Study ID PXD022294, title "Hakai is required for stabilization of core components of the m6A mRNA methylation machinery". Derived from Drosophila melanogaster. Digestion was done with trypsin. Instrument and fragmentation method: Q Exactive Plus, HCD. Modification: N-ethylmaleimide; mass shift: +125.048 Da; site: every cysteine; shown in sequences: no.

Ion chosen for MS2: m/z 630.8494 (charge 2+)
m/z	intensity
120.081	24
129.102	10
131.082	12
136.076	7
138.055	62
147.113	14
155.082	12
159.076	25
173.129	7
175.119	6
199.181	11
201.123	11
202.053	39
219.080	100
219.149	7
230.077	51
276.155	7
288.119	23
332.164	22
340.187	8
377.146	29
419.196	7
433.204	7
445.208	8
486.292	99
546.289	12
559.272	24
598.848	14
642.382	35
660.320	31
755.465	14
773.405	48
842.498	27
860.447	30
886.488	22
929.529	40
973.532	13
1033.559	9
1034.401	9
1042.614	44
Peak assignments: 129.10 (y1-H2O) | 147.11 (y1) | 155.08 (b2-CH4SO) | 173.13 (internal LS-CO) | 201.12 (internal LS) | 219.08 (b2) | 276.16 (y2) | 332.16 (b3) | 340.19 (internal PLE) | 419.20 (b4) | 486.29 (y4) | 598.85 (parent-CH4SO²⁺) | 642.38 (y6) | 755.47 (y7) | 842.50 (y8) | 929.53 (y9) | 1042.61 (y10)
Peptide candidates: {"AM[Oxidation]LSSIGVPLEK": 0.99}
Modified residues: oxidation on M2
Chemical formula: C55H97N13O18S
Precursor error: +3.7 ppm
Backbone bonds with an ion: 8 of 11
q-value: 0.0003
Protein's organism: Drosophila melanogaster
Precursor neutral mass: 1259.684 Da
Residues whose order the peaks leave open: A1-M2, G7-V8, P9-L10
Apparently also in the isolation window: DNFLLTPEGEK (2+), giving 230.08 (b2) | 377.15 (b3) | 559.27 (y5) | 660.32 (y6) | 773.41 (y7) | 886.49 (y8) | 1033.56 (y9)